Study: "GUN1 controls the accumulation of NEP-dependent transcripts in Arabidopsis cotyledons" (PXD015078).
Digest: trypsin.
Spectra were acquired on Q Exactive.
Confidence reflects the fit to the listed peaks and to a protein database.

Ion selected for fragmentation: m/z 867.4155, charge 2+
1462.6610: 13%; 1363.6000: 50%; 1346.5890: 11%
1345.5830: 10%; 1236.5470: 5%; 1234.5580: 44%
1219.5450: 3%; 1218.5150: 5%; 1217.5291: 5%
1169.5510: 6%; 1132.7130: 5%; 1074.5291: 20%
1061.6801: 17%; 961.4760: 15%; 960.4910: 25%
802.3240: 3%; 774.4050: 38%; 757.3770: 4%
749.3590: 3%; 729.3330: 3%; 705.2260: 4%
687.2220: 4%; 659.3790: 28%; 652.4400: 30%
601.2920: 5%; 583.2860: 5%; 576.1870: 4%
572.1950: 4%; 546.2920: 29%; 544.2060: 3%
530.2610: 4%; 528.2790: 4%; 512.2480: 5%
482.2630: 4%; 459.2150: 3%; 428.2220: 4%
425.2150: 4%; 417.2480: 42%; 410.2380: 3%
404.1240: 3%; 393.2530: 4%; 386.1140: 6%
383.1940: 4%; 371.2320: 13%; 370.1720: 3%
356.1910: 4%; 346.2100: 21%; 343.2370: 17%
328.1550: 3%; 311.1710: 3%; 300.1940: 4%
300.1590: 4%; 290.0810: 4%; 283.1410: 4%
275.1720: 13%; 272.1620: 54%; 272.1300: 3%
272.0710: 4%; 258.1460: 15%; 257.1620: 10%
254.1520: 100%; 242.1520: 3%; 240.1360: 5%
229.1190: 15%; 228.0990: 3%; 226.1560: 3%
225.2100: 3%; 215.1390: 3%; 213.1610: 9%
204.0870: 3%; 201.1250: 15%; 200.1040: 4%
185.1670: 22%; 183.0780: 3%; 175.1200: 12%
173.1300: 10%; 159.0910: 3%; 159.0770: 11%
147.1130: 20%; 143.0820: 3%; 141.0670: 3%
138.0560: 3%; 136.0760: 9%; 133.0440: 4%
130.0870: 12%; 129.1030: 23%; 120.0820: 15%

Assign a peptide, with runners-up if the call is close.
ASLVEC[Carbamidomethyl]NWDLEAAQK, probability 99%

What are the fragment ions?
129.10: y1-18, 130.09: y1-17, 133.04: imm C(cam), 141.07: b2-18, 143.08: internal AA, 147.11: y1, 159.08: b2, 159.09: imm W, 173.13: internal SL-28, 185.17: internal LV-28, 200.10: internal AQ, 201.13: internal SL, 213.16: internal LV, 229.12: internal VE, 254.15: b3-18, 257.16: y2-18, 258.15: y2-17, 272.07: internal EC[Carbamidomethyl]-18, 272.16: b3, 275.17: y2, 290.08: internal EC[Carbamidomethyl], 300.19: internal SLV, 343.24: a4, 346.21: y3, 371.23: b4, 386.11: internal EC[Carbamidomethyl]N-18, 404.12: internal EC[Carbamidomethyl]N, 417.25: y4, 482.26: b5-18, 528.28: y5-18, 546.29: y5, 576.19: internal C[Carbamidomethyl]NWD, 659.38: y6, 757.38: y7-17, 774.41: y7, 960.49: y8, 1074.53: y9, 1217.53: y10-17, 1234.56: y10, 1345.58: y11-18, 1346.59: y11-17, 1363.60: y11, 1462.66: y12

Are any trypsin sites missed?
None present.